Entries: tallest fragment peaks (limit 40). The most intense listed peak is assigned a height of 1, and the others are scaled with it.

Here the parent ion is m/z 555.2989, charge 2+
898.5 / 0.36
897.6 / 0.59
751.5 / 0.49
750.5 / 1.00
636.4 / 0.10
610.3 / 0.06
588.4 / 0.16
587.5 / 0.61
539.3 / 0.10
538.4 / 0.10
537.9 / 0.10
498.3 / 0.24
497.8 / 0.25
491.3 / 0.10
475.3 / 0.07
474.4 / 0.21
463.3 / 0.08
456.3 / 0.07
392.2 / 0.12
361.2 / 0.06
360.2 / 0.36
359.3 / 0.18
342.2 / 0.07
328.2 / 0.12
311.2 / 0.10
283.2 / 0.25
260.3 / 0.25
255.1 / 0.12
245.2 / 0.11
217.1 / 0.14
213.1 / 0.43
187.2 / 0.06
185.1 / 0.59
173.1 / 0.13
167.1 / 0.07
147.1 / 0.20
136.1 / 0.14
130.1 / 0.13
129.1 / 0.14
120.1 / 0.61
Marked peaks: 147.1: y1, 260.3: y2, 359.3: y3, 474.4: y4, 587.5: y5, 750.5: y6, 897.6: y7, 497.8: y8^2+, 213.1: b2, 360.2: b3, 636.4: b5, 129.1: y1-18, 456.3: y4-18, 342.2: b3-18, 185.1: a2, 120.1: immonium F, 136.1: immonium Y, 361.2: b3 M+1, 475.3: y4 M+1, 588.4: y5 M+1, 898.5: y7 M+1
Shortlist:
1) DPFYLDVLK (0.99)
Molecular formula: C54H80N10O15
Error: +2.5 ppm
Intensity explained: 71%
Bond coverage: 8 of 8
Species: Nitrosopumilus maritimus
Neutral mass: 1108.583 Da

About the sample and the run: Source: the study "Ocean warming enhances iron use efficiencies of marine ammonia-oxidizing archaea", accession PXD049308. Organism(s): Nitrosopumilus maritimus SCM1. Recorded for this sample: strain: SCM1; material: whole cells; medium: trace metal clean medium with 1 mM ammonia. Cleaved with trypsin. Instrument of acquisition: Orbitrap Fusion. Expect fragment mass errors of up to 0.5 m/z.